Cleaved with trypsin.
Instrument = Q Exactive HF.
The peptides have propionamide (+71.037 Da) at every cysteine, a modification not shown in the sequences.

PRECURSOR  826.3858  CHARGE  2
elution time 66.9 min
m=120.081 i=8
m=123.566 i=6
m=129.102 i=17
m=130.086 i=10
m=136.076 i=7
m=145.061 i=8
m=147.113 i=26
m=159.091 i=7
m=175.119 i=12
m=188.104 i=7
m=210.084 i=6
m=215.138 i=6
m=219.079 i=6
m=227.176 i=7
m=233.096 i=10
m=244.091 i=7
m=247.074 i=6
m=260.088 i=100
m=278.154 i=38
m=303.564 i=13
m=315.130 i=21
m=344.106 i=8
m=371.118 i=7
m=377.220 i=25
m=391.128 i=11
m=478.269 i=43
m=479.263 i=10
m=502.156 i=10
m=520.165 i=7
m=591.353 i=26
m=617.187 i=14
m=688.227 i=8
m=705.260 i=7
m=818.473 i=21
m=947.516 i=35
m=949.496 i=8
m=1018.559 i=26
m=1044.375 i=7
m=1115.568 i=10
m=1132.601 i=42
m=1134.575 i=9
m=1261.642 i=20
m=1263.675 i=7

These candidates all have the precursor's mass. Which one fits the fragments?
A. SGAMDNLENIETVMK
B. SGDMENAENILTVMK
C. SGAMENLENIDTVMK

B

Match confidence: 99%
Annotated peaks: 129.102 y1-H2O, 130.086 y1-NH3, 145.061 b2, 147.113 y1, 215.138 LT internal, 219.079 DM-CO internal, 227.176 IL internal, 244.091 EN internal, 247.074 DM internal, 260.088 b3, 278.154 y2, 315.130 ENA internal, 377.220 y3, 391.128 b4, 478.269 y4, 502.156 b5-H2O, 520.165 b5, 591.353 y5, 617.187 b6-NH3, 688.227 b7-NH3, 705.260 b7, 818.473 y7, 947.516 y8, 1018.559 y9, 1044.375 b10-NH3, 1115.568 y10-NH3, 1132.601 y10, 1261.642 y11